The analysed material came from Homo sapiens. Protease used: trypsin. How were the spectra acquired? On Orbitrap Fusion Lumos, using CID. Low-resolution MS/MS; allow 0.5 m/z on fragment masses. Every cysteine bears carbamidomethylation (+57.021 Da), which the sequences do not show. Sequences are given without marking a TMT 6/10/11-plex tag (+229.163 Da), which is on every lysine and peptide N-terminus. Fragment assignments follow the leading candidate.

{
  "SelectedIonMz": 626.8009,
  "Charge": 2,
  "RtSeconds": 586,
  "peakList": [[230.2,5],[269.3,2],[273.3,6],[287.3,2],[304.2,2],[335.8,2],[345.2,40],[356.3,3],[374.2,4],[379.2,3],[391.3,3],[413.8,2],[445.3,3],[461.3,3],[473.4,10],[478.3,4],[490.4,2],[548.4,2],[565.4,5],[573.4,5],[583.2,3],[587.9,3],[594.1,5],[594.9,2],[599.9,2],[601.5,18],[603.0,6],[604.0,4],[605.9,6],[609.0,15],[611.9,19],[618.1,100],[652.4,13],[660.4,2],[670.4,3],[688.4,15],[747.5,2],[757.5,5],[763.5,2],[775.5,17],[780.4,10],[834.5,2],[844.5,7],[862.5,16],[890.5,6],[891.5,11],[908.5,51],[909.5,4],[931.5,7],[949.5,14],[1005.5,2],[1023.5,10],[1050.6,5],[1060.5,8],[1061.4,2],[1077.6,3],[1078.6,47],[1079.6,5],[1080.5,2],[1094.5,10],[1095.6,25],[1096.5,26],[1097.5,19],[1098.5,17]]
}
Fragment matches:
p-H2O 2+ 618.1
y8 908.5
b8 1078.6
b1 345.2
b3 601.5
b5 775.5
b6 862.5
b4 688.4
b7 949.5
y6 652.4
y8-NH3 891.5
b2 473.4
y7 780.4
b8-H2O 1060.5
b6-H2O 844.5
b7-H2O 931.5
y8-H2O 890.5
y5 565.4
a8 1050.6
b5-H2O 757.5
b8 M+1 1079.6
a3 573.4
y8 M+1 909.5
y4 478.3
y3-NH3 374.2
y4-NH3 461.3
y3 391.3
a2 445.3
b4-H2O 670.4
y2-NH3 287.3
a6 834.5
a5 747.5
y2 304.2
y5-NH3 548.4
b8-H2O M+1 1061.4
y7-NH3 763.5
Matches:
#1 DQQSSSSER: 99%
Modifications: only the fixed ones
Chemical formula: C45[13C]4H82N15[15N]O22
Cleavages seen: 8 of 8
Protein: Serine/arginine repetitive matrix protein 2 (SRRM2, Q9UQ35)
Protein positions: 2709-2717
Species: Homo sapiens
Residues the ladder does not order: none